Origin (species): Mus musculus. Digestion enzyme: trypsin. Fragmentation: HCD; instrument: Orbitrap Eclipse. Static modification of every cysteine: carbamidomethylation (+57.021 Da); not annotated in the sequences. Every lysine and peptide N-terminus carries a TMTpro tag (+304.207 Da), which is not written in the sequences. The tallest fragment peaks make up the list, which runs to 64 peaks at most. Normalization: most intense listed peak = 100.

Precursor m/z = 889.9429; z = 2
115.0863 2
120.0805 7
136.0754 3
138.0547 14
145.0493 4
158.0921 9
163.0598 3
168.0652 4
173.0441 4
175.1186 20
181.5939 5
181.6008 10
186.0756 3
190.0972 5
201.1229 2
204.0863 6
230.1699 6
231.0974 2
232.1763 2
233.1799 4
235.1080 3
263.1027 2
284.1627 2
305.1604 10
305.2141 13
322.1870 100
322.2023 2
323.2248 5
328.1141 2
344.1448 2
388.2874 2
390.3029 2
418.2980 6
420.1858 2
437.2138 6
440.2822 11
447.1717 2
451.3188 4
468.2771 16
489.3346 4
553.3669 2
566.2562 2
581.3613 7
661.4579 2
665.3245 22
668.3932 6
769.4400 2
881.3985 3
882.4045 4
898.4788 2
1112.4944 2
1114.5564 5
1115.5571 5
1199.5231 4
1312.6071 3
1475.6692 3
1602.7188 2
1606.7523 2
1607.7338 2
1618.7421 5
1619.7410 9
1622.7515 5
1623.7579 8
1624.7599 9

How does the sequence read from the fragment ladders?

Precursor m/z = 889.9429, charge = 2+, neutral mass = 1777.871 Da.

Series: y; read from: C-terminus; start: water plus a proton (19.018):
y1 175.1186: +156.1008 = R
y2 322.1870: +147.0684 = F
y3 437.2138: +115.0268 = D
y4 566.2562: +129.0424 = E
y5 665.3245: +99.0683 = V
y7 881.3985: +216.0740 = a gap, perhaps D + T, or E + S
Step from the final y ion to the whole peptide (MH+): 897.48 = a stretch of undetermined residues

Reading the b ions from the N-terminus, with a proton (1.007) as the start:
b1 468.2771: +467.2698 = Y with the terminal +304.21
b2 581.3613: +113.0842 = L/I
b3 668.3932: +87.0319 = S
b4 769.4400: +101.0468 = T
b5 898.4788: +129.0388 = E
b7 1114.5564: +216.0776 = a gap, perhaps D + T, or E + S

Partial sequence: YLSTE<gap 216.0776>VEDFR. Leu and Ile weigh the same, so both are written L.

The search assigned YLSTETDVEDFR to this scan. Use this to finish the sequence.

The gap of 216.0776 is TD, calculated 216.075.
Peptide mass: 1777.869 Da (calculated).

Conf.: confident
Fragment annotation: 120.0805 immonium F, 136.0754 immonium Y, 158.0921 y1-NH3, 175.1186 y1, 201.1229 int(LS), 231.0974 int(TE), 235.1080 int(DF-CO), 263.1027 int(DF), 305.1604 y2-NH3, 305.2141 intact tag, 322.1870 y2, 344.1448 int(DVE), 420.1858 y3-NH3, 437.2138 y3, 440.2822 a1, 447.1717 int(TETD), 468.2771 b1, 553.3669 a2, 566.2562 y4, 581.3613 b2, 665.3245 y5, 668.3932 b3, 769.4400 b4, 881.3985 y7, 882.4045 y7 M+1, 898.4788 b5, 1114.5564 b7, 1115.5571 b7 M+1